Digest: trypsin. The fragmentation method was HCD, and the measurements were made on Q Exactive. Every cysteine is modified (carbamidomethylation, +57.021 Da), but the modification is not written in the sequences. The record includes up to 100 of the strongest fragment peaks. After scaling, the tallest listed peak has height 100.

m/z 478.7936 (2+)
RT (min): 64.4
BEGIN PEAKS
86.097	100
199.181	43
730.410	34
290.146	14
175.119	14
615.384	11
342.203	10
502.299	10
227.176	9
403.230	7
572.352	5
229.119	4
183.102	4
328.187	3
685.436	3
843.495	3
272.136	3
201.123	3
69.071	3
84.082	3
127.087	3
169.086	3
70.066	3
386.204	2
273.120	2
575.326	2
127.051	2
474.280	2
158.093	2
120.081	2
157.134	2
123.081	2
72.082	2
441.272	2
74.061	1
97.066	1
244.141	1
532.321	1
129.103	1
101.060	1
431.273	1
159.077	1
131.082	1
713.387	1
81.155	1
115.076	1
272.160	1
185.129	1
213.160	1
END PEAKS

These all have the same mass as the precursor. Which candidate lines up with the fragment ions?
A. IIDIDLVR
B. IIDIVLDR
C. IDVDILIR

Answer: B

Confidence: 0.99
Peak assignments:
86.097,imm L/I
199.181,a(2)+
730.410,y(6)+
290.146,y(2)+
175.119,y(1)+
615.384,y(5)+
342.203,b(3)+
502.299,y(4)+
227.176,b(2)+
403.230,y(3)+
229.119,int(ID)
328.187,int(DIV)
843.495,y(7)+
272.136,y(2)-H2O+
201.123,int(ID-CO)
386.204,y(3)-NH3+
273.120,y(2)-NH3+
158.093,y(1)-NH3+
72.082,imm V
441.272,int(IDIV)
713.387,y(6)-NH3+
213.160,int(IV)